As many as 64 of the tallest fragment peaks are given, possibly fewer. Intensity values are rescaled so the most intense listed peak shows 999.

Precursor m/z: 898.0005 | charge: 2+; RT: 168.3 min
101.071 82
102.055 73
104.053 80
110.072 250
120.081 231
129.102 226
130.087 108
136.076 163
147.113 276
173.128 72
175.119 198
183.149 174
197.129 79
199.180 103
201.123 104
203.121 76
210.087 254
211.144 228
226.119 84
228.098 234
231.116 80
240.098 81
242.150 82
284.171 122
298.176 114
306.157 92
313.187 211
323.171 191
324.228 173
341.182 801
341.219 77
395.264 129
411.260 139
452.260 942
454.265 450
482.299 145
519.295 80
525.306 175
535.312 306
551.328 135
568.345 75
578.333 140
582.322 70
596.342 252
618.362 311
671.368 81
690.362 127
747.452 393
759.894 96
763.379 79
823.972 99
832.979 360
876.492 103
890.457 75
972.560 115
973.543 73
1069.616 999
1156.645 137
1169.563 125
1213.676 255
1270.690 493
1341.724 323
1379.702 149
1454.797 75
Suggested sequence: [Carbamyl]-SPLLAGGSPPQPVVPAHK
Conf.: 99%
PTMs: carbamylation on the N-terminus
Molecular formula: C81H131N23O23
Calculated monoisotopic mass: 1793.9788 Da
Mass error: +4.2 ppm
Share of listed intensity explained: 76%
Taxon: Homo sapiens
Measured neutral mass: 1793.986 Da
Peak labels: 101.071 [Q immonium], 110.072 [H immonium], 129.102 [y1-H2O], 130.087 [y1-NH3], 147.113 [y1], 183.149 [int. PL-CO], 197.129 [int. PV], 210.087 [b2-H2O], 211.144 [int. PL], 226.119 [int. PQ], 228.098 [b2], 242.150 [int. LAG], 284.171 [y2], 306.157 [int. PAH], 313.187 [a3], 323.171 [b3-H2O], 324.228 [int. PLL], 341.182 [b3], 395.264 [int. PLLA], 452.260 [y4], 454.265 [b4], 519.295 [int. PPQPV], 525.306 [b5], 535.312 [y10++], 551.328 [y5], 582.322 [b6], 618.362 [int. PPQPVV], 671.368 [y14++], 747.452 [y7], 823.972 [y17-H2O++], 832.979 [y17++], 972.560 [y9], 1069.616 [y10], 1156.645 [y11], 1213.676 [y12], 1270.690 [y13], 1341.724 [y14], 1454.797 [y15]

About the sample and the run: organism=Homo sapiens. Conditions of this sample: material: cell line; strain: KURAMOCHI. Protease for the digest: trypsin. Fragmentation | HCD.